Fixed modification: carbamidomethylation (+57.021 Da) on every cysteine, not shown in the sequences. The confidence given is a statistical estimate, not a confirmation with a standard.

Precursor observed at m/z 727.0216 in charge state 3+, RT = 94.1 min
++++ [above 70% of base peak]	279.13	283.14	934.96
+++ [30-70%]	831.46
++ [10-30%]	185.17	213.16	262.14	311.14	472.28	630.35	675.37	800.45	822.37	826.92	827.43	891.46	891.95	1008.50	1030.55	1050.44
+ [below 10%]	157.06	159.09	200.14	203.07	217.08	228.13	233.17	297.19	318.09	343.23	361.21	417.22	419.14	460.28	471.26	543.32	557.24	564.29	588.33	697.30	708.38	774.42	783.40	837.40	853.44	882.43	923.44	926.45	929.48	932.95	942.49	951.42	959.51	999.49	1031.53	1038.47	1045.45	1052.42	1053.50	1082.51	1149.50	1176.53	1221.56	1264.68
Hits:
  YFSESDSVLVAQGVSGAVVDK, carrying a sodium ion in place of a proton (+21.982 Da) at an undetermined site [0.90]
Neutral mass: 2178.043 Da
Annotation: 185.17: internal VL-28 | 213.16: internal VL | 217.08: internal SE | 228.13: internal GAV | 262.14: y2 | 283.14: a2 | 311.14: b2 | 361.21: y3 | 460.28: y4 | 471.26: y10-18(2+) | 588.33: y6 | 675.37: y7 | 774.42: y8 | 783.40: y16(2+) | 826.92: y17(2+) | 831.46: y9 | 882.43: y18-18(2+) | 891.46: y18(2+) | 926.45: y19-17(2+) | 934.96: y19(2+) | 942.49: y10-17 | 959.51: y10 | 999.49: y20-18(2+) | 1008.50: y20(2+) | 1030.55: y11 | 1050.44: b9 | 1149.50: b10

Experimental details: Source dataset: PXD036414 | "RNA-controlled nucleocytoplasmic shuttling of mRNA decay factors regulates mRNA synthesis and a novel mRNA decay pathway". The biological material was derived from Saccharomyces cerevisiae. The sample: treatment: anti-FLAG pull-down (bait Xrn1-FLAG); extract: SDS-PAGE in-gel tryptic digest. The peptides come from proteins digested with trypsin. These are HCD spectra acquired on Q Exactive.